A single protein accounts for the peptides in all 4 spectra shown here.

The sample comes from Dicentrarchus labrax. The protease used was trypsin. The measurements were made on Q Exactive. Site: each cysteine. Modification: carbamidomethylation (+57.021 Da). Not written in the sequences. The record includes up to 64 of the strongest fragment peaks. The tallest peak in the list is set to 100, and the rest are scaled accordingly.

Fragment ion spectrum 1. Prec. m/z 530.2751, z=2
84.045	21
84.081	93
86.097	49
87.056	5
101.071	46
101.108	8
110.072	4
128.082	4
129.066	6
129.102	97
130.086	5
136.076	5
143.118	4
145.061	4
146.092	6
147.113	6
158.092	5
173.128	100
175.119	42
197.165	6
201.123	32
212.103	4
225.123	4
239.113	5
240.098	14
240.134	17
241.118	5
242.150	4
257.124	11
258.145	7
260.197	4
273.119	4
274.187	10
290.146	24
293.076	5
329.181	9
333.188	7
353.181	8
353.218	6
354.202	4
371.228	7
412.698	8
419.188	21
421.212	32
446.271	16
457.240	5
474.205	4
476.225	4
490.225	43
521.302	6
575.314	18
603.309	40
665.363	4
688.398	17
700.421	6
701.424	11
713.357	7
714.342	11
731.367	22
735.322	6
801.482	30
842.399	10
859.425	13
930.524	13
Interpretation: SLQQLAEDR
Est. probability: 99%
Peak identities:
84.045	21	immonium E-H2O
84.081	93	n/a
86.097	49	immonium L/I
87.056	5	n/a
101.071	46	immonium Q
101.108	8	n/a
110.072	4	n/a
128.082	4	n/a
129.066	6	n/a
129.102	97	n/a
130.086	5	n/a
136.076	5	n/a
143.118	4	n/a
145.061	4	n/a
146.092	6	n/a
147.113	6	n/a
158.092	5	y1-NH3
173.128	100	a2
175.119	42	y1
197.165	6	n/a
201.123	32	b2
212.103	4	n/a
225.123	4	n/a
239.113	5	n/a
240.098	14	n/a
240.134	17	n/a
241.118	5	n/a
242.150	4	LQ internal
257.124	11	QQ internal
258.145	7	n/a
260.197	4	n/a
273.119	4	y2-NH3
274.187	10	n/a
290.146	24	y2
293.076	5	n/a
329.181	9	b3
333.188	7	n/a
353.181	8	n/a
353.218	6	n/a
354.202	4	n/a
371.228	7	n/a
412.698	8	n/a
419.188	21	y3
421.212	32	y7-H2O²⁺
446.271	16	n/a
457.240	5	b4
474.205	4	n/a
476.225	4	n/a
490.225	43	y4
521.302	6	n/a
575.314	18	n/a
603.309	40	y5
665.363	4	n/a
688.398	17	n/a
700.421	6	n/a
701.424	11	n/a
713.357	7	y6-H2O
714.342	11	y6-NH3
731.367	22	y6
735.322	6	n/a
801.482	30	n/a
842.399	10	y7-NH3
859.425	13	y7
930.524	13	n/a

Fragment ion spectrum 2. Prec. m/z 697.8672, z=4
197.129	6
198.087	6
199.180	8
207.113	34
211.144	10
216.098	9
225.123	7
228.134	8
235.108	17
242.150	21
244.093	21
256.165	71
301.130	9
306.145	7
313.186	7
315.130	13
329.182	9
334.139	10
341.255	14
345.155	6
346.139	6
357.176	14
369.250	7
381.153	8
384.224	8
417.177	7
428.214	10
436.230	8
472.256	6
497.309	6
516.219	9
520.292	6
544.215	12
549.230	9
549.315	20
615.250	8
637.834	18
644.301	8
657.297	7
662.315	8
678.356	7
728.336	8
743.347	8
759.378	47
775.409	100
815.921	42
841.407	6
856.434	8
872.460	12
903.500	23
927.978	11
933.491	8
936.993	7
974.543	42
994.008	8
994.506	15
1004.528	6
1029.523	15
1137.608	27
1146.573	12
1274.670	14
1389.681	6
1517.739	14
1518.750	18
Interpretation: IAALQSFADQLIGADHYAKPEIFNR
Est. probability: 99%
Peak identities:
197.129	6	n/a
198.087	6	QS-H2O internal
199.180	8	n/a
207.113	34	SF-CO internal
211.144	10	n/a
216.098	9	QS internal
225.123	7	n/a
228.134	8	n/a
235.108	17	SF internal
242.150	21	LQ internal
244.093	21	DQ internal
256.165	71	b3
301.130	9	HY internal
306.145	7	SFA internal
313.186	7	ALQ internal
315.130	13	ADQ internal
329.182	9	LQS internal
334.139	10	FAD internal
341.255	14	a4
345.155	6	n/a
346.139	6	n/a
357.176	14	DQL internal
369.250	7	b4
381.153	8	GADH internal
384.224	8	AALQ internal
417.177	7	n/a
428.214	10	ADQL internal
436.230	8	y3
472.256	6	n/a
497.309	6	b5
516.219	9	n/a
520.292	6	n/a
544.215	12	n/a
549.230	9	n/a
549.315	20	y4
615.250	8	n/a
637.834	18	y10²⁺
644.301	8	n/a
657.297	7	n/a
662.315	8	n/a
678.356	7	y5
728.336	8	n/a
743.347	8	n/a
759.378	47	y13²⁺
775.409	100	y6
815.921	42	y14²⁺
841.407	6	n/a
856.434	8	n/a
872.460	12	y15²⁺
903.500	23	y7
927.978	11	y16-NH3²⁺
933.491	8	n/a
936.993	7	n/a
974.543	42	y8
994.008	8	y17²⁺
994.506	15	y17²⁺+i
1004.528	6	n/a
1029.523	15	y18²⁺
1137.608	27	y9
1146.573	12	y20²⁺
1274.670	14	y10
1389.681	6	y11
1517.739	14	y13
1518.750	18	y13+i

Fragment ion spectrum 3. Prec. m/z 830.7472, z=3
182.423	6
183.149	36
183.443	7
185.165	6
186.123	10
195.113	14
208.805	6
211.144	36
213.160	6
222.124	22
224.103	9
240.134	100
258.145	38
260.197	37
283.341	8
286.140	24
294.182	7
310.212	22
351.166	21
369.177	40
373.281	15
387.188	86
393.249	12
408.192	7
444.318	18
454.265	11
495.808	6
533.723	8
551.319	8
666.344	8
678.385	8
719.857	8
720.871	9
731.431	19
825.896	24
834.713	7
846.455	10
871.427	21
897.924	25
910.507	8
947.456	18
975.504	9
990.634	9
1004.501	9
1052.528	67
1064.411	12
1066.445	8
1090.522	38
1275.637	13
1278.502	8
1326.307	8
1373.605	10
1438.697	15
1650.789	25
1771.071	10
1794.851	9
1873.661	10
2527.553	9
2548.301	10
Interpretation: EKEPIVGSPDYGKDEDSAEALLK
Est. probability: 99%
Peak identities:
182.423	6	n/a
183.149	36	PI-CO internal
183.443	7	n/a
185.165	6	IV-CO internal
186.123	10	GK internal
195.113	14	n/a
208.805	6	n/a
211.144	36	PI internal
213.160	6	IV internal
222.124	22	n/a
224.103	9	n/a
240.134	100	b2-H2O
258.145	38	b2
260.197	37	y2
283.341	8	n/a
286.140	24	n/a
294.182	7	n/a
310.212	22	PIV internal
351.166	21	n/a
369.177	40	b3-H2O
373.281	15	y3
387.188	86	b3
393.249	12	n/a
408.192	7	n/a
444.318	18	y4
454.265	11	PIVGS internal
495.808	6	n/a
533.723	8	n/a
551.319	8	PIVGSP internal
666.344	8	n/a
678.385	8	b6-H2O
719.857	8	y13²⁺
720.871	9	n/a
731.431	19	y7
825.896	24	y15²⁺
834.713	7	n/a
846.455	10	y8
871.427	21	n/a
897.924	25	y17²⁺
910.507	8	n/a
947.456	18	y18²⁺
975.504	9	y9
990.634	9	n/a
1004.501	9	n/a
1052.528	67	b10
1064.411	12	n/a
1066.445	8	n/a
1090.522	38	y10
1275.637	13	y12
1278.502	8	n/a
1326.307	8	n/a
1373.605	10	n/a
1438.697	15	y13
1650.789	25	y15
1771.071	10	n/a
1794.851	9	y17
1873.661	10	n/a
2527.553	9	n/a
2548.301	10	n/a

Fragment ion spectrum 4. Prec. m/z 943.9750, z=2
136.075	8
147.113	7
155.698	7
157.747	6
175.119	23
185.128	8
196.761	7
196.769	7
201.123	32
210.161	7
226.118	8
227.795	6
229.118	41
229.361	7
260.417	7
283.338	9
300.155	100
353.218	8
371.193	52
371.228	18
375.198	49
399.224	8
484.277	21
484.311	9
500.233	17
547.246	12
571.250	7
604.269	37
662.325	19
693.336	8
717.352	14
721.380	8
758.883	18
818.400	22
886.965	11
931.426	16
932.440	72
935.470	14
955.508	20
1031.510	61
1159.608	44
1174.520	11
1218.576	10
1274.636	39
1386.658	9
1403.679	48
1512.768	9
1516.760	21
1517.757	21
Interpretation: DLAALEDKVNTLGGDAER
Est. probability: 99%
Peak identities:
136.075	8	n/a
147.113	7	n/a
155.698	7	n/a
157.747	6	n/a
175.119	23	y1
185.128	8	LA internal
196.761	7	n/a
196.769	7	n/a
201.123	32	a2
210.161	7	n/a
226.118	8	n/a
227.795	6	n/a
229.118	41	b2
229.361	7	n/a
260.417	7	n/a
283.338	9	n/a
300.155	100	b3
353.218	8	n/a
371.193	52	b4
371.228	18	n/a
375.198	49	y3
399.224	8	n/a
484.277	21	b5
484.311	9	n/a
500.233	17	n/a
547.246	12	y5
571.250	7	n/a
604.269	37	y6
662.325	19	n/a
693.336	8	y13-H2O²⁺
717.352	14	y7
721.380	8	n/a
758.883	18	y14²⁺
818.400	22	y8
886.965	11	n/a
931.426	16	n/a
932.440	72	y9
935.470	14	parent-NH3²⁺
955.508	20	b9
1031.510	61	y10
1159.608	44	y11
1174.520	11	n/a
1218.576	10	n/a
1274.636	39	y12
1386.658	9	y13-NH3
1403.679	48	y13
1512.768	9	n/a
1516.760	21	y14
1517.757	21	y14+i

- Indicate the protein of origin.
  Spectrin alpha chain, non-erythrocytic 1 (sptan1, A0A8C4ER16).